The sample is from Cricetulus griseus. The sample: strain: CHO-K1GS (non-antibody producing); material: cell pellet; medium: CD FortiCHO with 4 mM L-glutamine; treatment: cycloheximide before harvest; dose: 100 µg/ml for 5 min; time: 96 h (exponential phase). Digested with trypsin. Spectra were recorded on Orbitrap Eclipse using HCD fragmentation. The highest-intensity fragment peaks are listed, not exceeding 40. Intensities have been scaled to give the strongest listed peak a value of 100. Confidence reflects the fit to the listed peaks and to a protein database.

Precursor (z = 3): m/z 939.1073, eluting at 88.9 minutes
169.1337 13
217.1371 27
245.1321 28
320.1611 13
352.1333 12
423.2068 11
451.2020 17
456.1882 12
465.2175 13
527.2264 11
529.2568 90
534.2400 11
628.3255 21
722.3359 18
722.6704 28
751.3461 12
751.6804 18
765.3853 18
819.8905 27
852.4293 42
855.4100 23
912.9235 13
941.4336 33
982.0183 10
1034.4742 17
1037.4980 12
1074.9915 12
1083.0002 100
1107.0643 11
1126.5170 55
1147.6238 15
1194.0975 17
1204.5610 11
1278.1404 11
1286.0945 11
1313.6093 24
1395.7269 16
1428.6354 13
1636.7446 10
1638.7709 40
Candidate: IMYGVSPWGDAPIDFENSAHVPC[Carbamidomethyl]PR, 99%
Precursor error: +3.8 ppm
Matched intensity: 71%
Bonds covered: 16 of 24
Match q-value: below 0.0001
Residues whose order the peaks leave open: I1-M2, P12-I13, F15-E16, N17-A19, P22-R25
Peak labels: y4 (529.2568), y5 +V (628.3255), y6 +H (765.3853), y9 +NSA (1037.4980), y11 +FE (1313.6093), y12 +D (1428.6354), y14 +PI (1638.7709), y14²⁺ (819.8905), y15²⁺ +A (855.4100), y16²⁺ +D (912.9235), y17²⁺ +G (941.4336), y18²⁺ +W (1034.4742), y19²⁺ +P (1083.0002), y20²⁺ +S (1126.5170), y22²⁺ +GV (1204.5610), y23²⁺ +Y (1286.0945), b2 +IM (245.1321), b4 +YG (465.2175), a2 (217.1371), internal YGV (320.1611), internal MYG (352.1333), internal MYGV (451.2020), internal PWGD (456.1882), internal PWGDA (527.2264)